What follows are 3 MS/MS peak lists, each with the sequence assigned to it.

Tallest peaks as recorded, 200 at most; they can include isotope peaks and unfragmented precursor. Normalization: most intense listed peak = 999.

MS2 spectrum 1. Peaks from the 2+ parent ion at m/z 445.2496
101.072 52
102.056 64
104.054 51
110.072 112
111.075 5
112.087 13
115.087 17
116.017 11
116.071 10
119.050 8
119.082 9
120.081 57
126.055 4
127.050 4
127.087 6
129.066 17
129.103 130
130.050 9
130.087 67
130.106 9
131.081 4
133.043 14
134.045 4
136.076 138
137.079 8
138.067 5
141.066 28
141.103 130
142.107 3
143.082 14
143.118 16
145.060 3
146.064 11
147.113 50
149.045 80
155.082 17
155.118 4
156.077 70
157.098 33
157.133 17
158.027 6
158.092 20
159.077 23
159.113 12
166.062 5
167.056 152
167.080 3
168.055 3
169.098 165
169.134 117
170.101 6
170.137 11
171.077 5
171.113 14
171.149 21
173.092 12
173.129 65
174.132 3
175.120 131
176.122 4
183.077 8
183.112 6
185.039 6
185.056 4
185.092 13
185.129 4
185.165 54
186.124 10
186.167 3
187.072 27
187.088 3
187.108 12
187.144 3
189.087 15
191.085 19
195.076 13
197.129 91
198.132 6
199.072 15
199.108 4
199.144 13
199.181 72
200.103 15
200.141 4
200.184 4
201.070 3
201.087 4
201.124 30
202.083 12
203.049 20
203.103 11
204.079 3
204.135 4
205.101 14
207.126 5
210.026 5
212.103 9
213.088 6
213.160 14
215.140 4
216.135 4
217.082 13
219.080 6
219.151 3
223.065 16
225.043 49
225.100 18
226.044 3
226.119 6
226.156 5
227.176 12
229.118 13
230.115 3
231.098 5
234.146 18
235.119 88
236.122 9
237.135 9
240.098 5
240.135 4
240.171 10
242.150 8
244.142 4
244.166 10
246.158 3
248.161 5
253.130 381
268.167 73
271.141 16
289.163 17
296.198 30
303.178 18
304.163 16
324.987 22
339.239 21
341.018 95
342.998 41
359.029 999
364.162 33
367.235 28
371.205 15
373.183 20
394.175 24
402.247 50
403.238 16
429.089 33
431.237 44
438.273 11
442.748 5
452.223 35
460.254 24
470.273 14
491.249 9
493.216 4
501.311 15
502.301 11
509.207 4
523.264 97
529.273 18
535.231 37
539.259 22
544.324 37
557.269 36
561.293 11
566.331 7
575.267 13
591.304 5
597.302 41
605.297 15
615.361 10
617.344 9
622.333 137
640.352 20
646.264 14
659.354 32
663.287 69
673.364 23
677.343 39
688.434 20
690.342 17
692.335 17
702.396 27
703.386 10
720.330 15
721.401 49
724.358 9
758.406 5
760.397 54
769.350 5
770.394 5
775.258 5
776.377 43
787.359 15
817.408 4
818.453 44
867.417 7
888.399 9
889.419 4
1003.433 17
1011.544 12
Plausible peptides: {"APVVAAQPH": 0.99}
Chemical formula: C40H64N12O11 | Calculated mass: 888.4818 Da | Precursor mass error: +3.3 ppm | Share of listed intensity explained: 26%
Explained peaks: 253.130 y2; 169.098 b2; 622.333 y6; 141.103 a2; 110.072 H immonium; 523.264 y5; 235.119 y2-H2O; 268.167 b3; 156.077 y1; 101.072 Q immonium; 721.401 y7; 818.453 y8; 452.223 y4; 364.162 y3-NH3; 296.198 int(PVV); 367.235 b4; 339.239 a4; 271.141 int(AAQ); 438.273 b5; 240.171 a3; 236.122 y2-H2O iso1; 242.150 int(VAA); 566.331 int(PVVAAQ); 170.101 b2 iso1; 138.067 y1-H2O; 111.075 H immonium iso1; 142.107 a2 iso1

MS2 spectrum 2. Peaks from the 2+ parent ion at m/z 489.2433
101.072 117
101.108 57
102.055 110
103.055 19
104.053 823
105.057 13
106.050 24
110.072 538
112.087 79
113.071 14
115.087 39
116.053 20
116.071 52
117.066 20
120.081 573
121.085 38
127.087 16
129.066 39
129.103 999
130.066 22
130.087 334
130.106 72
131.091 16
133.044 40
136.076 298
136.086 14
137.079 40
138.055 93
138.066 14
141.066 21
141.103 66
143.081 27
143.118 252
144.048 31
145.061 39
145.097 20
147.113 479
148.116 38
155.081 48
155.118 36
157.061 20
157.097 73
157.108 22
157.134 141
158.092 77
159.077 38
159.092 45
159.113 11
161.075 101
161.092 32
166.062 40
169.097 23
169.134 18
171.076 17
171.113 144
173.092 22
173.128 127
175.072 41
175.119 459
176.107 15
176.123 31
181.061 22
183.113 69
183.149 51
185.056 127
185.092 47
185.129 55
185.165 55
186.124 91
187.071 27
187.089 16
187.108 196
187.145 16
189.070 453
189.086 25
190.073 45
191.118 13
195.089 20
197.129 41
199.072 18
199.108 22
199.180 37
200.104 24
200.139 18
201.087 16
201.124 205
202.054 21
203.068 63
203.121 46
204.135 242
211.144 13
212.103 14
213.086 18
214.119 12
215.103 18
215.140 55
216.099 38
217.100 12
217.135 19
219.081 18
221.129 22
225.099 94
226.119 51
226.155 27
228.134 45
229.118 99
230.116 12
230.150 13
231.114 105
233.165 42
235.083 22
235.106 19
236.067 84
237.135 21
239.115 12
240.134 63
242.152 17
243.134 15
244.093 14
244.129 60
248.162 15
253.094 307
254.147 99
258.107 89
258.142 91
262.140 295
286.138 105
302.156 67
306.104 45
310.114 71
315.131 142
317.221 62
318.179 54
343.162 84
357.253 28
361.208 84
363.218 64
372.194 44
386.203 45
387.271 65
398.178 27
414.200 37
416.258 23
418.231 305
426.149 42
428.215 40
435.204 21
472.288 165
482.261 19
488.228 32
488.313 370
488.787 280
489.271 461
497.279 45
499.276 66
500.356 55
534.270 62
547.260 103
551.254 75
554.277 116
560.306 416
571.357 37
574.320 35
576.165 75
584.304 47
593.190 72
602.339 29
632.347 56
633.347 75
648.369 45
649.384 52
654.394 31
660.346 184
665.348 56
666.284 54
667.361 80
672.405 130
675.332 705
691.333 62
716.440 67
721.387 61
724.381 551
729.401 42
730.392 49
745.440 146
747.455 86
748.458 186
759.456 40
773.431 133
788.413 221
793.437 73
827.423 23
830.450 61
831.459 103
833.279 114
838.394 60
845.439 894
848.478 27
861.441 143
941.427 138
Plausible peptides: {"MGLDAAGVDK at M+1": 0.99}
Chemical formula: C40H69N11O15S | Calculated mass: 975.4695 Da | Share of listed intensity explained: 35%
Explained peaks: 129.103 y1-H2O; 845.439 y9; 104.053 M immonium; 675.332 y7; 147.113 y1; 189.070 b2; 560.306 y6; 130.087 y1-NH3; 418.231 y4; 262.140 y2; 788.413 y8; 315.131 int(DAAG); 286.138 int(GLD); 161.075 a2; 258.107 int(DAA); 361.208 y3; 343.162 int(AGVD); 130.106 y1-H2O iso1; 302.156 b3; 244.129 y2-H2O; 101.108 K immonium; 190.073 b2 iso1; 386.203 y8-NH3^2+; 228.134 int(AGV); 148.116 y1 iso1; 200.104 int(AAG); 827.423 y9-H2O; 131.091 y1-NH3 iso1; 105.057 M immonium iso1

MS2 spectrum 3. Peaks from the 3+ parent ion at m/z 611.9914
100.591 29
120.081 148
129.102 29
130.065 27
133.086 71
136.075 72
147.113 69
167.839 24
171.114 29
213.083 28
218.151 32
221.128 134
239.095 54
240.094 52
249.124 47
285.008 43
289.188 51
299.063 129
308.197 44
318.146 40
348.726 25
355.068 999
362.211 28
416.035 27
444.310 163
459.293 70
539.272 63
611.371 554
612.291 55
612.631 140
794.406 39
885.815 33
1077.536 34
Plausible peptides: {"TFSIPPLPWGYDGLAAK at M+1": 0.90}
Chemical formula: C89H129N19O23 | Calculated mass: 1831.9509 Da | Share of listed intensity explained: 26%
Explained peaks: 120.081 F immonium; 221.128 a2; 136.075 Y immonium; 459.293 y5; 147.113 y1; 539.272 y10^2+; 289.188 y3; 249.124 b2; 308.197 int(IPP); 318.146 b3-H2O; 794.406 y8; 1077.536 y10; 218.151 y2; 129.102 y1-H2O

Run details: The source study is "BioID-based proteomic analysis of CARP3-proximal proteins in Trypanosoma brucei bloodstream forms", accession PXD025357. Sample source (organism): Trypanosoma brucei. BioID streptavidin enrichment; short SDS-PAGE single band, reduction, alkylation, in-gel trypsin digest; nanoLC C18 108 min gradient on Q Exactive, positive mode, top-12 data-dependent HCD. The enzyme used for digestion was trypsin. The instrument was Q Exactive. The peak lists were processed by MaxQuant, which moves fragments of known charge to their 1+ m/z.